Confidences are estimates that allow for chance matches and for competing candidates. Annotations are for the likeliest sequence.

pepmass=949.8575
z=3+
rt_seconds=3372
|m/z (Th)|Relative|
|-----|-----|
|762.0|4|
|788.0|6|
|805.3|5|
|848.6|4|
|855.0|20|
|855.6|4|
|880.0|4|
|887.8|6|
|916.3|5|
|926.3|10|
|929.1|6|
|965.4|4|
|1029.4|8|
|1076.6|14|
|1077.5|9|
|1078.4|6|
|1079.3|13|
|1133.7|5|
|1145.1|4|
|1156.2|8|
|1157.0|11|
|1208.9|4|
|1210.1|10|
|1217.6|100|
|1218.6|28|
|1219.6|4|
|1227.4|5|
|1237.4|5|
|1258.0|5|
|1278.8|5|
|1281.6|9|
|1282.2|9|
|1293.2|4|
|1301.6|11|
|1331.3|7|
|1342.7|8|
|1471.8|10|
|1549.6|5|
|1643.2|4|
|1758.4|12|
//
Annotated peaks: 1076.6 y20^2+ | 1133.7 y21^2+ +N | 1217.6 y23^2+ +PA | 1281.6 y24^2+ +K | 855.0 y24^3+ | 1331.3 y25^2+ +V | 1278.8 b13 | 1029.4 b20^2+ | 1237.4 b24^2+ | 1301.6 b25^2+ +E | 788.0 b16-H2O^2+
Peptide candidates:
#1 SVVKPANPAILGMVNTVS[Formyl]HLVTSEEVK (20%)
#2 SVVKPANPAILGMVNT[Formyl]VSHLVTSEEVK (10%)
Neutral mass: 2846.551 Da

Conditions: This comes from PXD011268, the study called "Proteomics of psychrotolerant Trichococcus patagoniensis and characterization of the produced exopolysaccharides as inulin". Taxonomy: Trichococcus patagoniensis. Sample conditions: strain: DSM 18806T; material: cells; treatment: growth at 0 °C; extract: French press lysate, in-gel tryptic digest; fraction: gel slice d. Digestion: trypsin. How were the spectra acquired? On LTQ Orbitrap, using CID. MS2 resolution: low (0.5 m/z tolerance).